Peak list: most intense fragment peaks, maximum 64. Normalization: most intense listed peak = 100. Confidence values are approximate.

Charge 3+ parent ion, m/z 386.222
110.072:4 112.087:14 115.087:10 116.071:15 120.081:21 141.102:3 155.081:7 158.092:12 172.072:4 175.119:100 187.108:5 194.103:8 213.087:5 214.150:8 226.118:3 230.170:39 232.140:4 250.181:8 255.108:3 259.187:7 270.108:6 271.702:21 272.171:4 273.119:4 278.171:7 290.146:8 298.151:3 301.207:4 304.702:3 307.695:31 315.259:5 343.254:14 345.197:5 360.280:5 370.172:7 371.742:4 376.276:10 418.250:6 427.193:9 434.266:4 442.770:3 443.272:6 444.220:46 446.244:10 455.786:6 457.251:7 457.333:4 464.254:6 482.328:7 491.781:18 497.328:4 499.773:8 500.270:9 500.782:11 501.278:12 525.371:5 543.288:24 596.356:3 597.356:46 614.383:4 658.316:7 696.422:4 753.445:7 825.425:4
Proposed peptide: (tmt)-IRDVGPDR 90% / (tmt)-LAEADRPR 5%
PTMs: a TMT 6/10/11-plex tag on the N-terminus | Theoretical neutral mass: 1155.6563 Da | Share of listed intensity explained: 63%
Fragment matches under the best match: 112.087 is R-NH3 immonium | 155.081 is GP internal | 158.092 is y1-NH3 | 175.119 is y1 | 194.103 is y3^2 | 213.087 is PD internal | 230.170 is whole tag | 250.181 is b2^2 | 270.108 is GPD internal | 273.119 is y2-NH3 | 290.146 is y2 | 307.695 is b3^2 | 315.259 is a1 | 343.254 is b1 | 370.172 is y3-NH3 | 427.193 is y4-NH3 | 434.266 is b6^2 | 444.220 is y4 | 482.328 is b2-NH3 | 491.781 is b7^2 | 543.288 is y5 | 597.356 is b3-NH3 | 614.383 is b3 | 658.316 is y6 | 696.422 is b4-NH3 | 753.445 is b5-NH3

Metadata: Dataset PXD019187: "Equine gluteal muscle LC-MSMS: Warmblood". Sample organism: Equus caballus. Sample details: strain: Warmblood; material: gluteus medius muscle; mixed groups: myofibrillar myopathy and control horses in one TMT10 set; extract: RIPA buffer protein extract, tryptic peptides. The digesting enzyme was trypsin. Measurements were performed with Q Exactive HF as the instrument.